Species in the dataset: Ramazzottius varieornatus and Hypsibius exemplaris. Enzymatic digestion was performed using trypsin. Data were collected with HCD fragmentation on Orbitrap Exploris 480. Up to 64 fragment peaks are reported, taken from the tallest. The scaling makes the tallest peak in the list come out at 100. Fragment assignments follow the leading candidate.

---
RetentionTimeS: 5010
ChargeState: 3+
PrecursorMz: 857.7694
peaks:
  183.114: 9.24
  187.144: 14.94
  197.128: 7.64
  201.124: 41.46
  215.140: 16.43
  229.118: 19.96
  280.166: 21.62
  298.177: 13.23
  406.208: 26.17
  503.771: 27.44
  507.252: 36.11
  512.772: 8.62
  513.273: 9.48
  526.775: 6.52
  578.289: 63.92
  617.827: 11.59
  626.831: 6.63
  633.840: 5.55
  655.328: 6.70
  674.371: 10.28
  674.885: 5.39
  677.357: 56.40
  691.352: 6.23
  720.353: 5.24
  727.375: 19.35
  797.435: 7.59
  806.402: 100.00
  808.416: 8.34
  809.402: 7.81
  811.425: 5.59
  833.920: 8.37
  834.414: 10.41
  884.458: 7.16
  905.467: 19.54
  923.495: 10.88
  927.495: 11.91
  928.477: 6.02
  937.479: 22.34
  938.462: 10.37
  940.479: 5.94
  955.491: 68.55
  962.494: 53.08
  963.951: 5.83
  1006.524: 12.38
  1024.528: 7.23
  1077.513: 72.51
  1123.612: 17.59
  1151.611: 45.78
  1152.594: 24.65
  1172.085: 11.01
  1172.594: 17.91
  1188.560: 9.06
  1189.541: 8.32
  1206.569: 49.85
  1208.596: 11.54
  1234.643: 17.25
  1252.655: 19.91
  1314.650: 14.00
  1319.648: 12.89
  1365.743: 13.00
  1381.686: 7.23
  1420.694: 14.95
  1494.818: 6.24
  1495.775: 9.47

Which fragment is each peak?
406.208: y4+, 507.252: y5+, 578.289: y6+, 677.357: y7+, 806.402: y8+, 905.467: y9+, 962.494: y10+, 1077.513: y11+, 1206.569: y12+, 1319.648: y13+, 1420.694: y14+, 1172.085: y23++, 229.118: b2+, 298.177: b5++, 884.458: b8+, 955.491: b9+, 526.775: b10++, 1151.611: b11+, 1252.655: b12+, 626.831: b12++, 1365.743: b13+, 833.920: b16++, 1188.560: y12-H2O+, 1189.541: y12-NH3+, 937.479: b9-H2O+, 938.462: b9-NH3+, 1234.643: b12-H2O+, 617.827: b12-H2O++, 674.371: b13-H2O++, 1024.528: b20-NH3++, 201.124: a2+, 927.495: a9+, 1123.612: a11+, 187.144: internal TL-CO, 197.128: internal VP, 215.140: internal TL, 655.328: internal PVTLEN(+0.98), 834.414: b16++ isotope, 1172.594: y23++ isotope

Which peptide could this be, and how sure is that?
EVPIRSDSAPVTLEN(+0.98)GVEVATGSSR [99%]

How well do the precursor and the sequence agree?
The m/z should be 857.7681 in theory, so the error is +1.5 ppm.

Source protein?
Vitellogenin (RvY_01318-1, A0A1D1UN12, Ramazzottius varieornatus), residues 1626 to 1650.